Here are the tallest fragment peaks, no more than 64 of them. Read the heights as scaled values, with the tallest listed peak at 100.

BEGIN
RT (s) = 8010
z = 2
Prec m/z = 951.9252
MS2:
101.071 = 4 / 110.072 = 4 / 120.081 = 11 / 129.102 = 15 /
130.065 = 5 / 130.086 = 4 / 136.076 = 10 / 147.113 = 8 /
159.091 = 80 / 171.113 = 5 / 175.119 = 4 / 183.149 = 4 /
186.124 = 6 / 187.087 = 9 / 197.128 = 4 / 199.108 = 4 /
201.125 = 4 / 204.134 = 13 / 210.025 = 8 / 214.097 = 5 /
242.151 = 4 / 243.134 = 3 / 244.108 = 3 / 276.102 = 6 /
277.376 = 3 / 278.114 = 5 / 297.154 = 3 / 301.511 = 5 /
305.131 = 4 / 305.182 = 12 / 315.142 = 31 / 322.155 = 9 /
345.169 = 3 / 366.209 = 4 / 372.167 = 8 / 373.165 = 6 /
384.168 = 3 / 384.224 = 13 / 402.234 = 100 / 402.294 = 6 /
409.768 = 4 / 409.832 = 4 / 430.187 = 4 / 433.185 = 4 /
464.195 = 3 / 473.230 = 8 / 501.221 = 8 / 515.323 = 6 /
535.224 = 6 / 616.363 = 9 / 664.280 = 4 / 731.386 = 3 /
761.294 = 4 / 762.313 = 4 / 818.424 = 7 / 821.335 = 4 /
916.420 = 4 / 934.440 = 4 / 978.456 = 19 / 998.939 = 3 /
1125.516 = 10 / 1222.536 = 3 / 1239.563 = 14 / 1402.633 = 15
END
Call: AGWWYNFC[Carbamidomethyl]SN[Deamidated]TLPTGK (near certain)
PTMs: carbamidomethylation on C8 and deamidation on N10; Molecular formula: C88H119N21O25S; Calculated mass: 1901.8407 Da; Cleavages seen: 14 of 15; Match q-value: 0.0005; Precursor neutral mass: 1901.836 Da; Order not shown by the fragments: G2-W3
Fragment matches:
| m/z | ion |
|---|---|
| 147.113 | y_1 |
| 204.134 | y_2 |
| 305.182 | y_3 |
| 402.234 | y_4 |
| 515.323 | y_5 |
| 616.363 | y_6 |
| 731.386 | y_7 |
| 818.424 | y_8 |
| 978.456 | y_9 |
| 1125.516 | y_10 |
| 1239.563 | y_11 |
| 1402.633 | y_12 |
| 916.420 | y_15++ |
| 315.142 | b_3 |
| 501.221 | b_4 |
| 664.280 | b_5 |
| 129.102 | y_1-H2O |
| 130.086 | y_1-NH3 |
| 186.124 | y_2-H2O |
| 384.224 | y_4-H2O |
| 1222.536 | y_11-NH3 |
| 761.294 | b_6-NH3 |
| 101.071 | a_2 |
| 473.230 | a_4 |
| 171.113 | int(PT-CO) |
| 199.108 | int(PT) |
| 244.108 | int(GW) |
| 278.114 | int(YN) |
| 345.169 | int(WW-CO) |
| 373.165 | int(WW) |
| 430.187 | int(GWW) |
| 464.195 | int(WYN) |
| 120.081 | imm(F) |
| 136.076 | imm(Y) |
| 159.091 | imm(W) |

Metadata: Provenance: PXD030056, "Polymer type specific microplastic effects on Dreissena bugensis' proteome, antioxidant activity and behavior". Material from Dreissena rostriformis bugensis was analysed. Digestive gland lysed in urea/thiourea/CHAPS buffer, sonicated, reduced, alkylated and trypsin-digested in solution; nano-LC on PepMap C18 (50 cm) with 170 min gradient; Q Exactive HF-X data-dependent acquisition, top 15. Experimental condition: material: digestive gland. Protein digestion was performed with trypsin. Spectrometer: Q Exactive HF-X.